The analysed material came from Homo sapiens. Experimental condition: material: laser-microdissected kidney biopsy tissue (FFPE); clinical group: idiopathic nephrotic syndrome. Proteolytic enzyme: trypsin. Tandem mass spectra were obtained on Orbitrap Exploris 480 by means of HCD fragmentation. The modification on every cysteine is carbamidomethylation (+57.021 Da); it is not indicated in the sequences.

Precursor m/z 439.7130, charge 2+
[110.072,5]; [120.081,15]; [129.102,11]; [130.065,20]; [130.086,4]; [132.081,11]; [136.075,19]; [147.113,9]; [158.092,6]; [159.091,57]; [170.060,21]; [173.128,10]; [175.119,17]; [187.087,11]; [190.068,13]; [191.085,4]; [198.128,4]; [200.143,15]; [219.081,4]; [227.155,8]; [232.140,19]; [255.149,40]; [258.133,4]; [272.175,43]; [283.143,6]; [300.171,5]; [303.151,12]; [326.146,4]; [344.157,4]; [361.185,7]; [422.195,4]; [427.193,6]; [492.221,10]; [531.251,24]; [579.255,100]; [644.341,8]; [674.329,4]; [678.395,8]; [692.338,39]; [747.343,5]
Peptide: WLSMEGR
Estimated confidence: 99%
Calculated monoisotopic mass: 877.4116 Da | Precursor error: -0.2 ppm | Bond coverage: 6 of 6 | Protein: Phosphoenolpyruvate carboxykinase [GTP], mitochondrial (PCK2, Q16822) | Protein's organism: Homo sapiens | Neutral mass: 877.411 Da | Cleavage: one end was not made by the enzyme
Assignments:
- 158.092: y1-NH3+
- 159.091: imm(W)
- 175.119: y1+
- 191.085: internal SM-CO
- 219.081: internal SM
- 232.140: y2+
- 272.175: a2+
- 300.171: b2+
- 344.157: y3-NH3+
- 361.185: y3+
- 492.221: y4+
- 579.255: y5+
- 674.329: y6-H2O+
- 692.338: y6+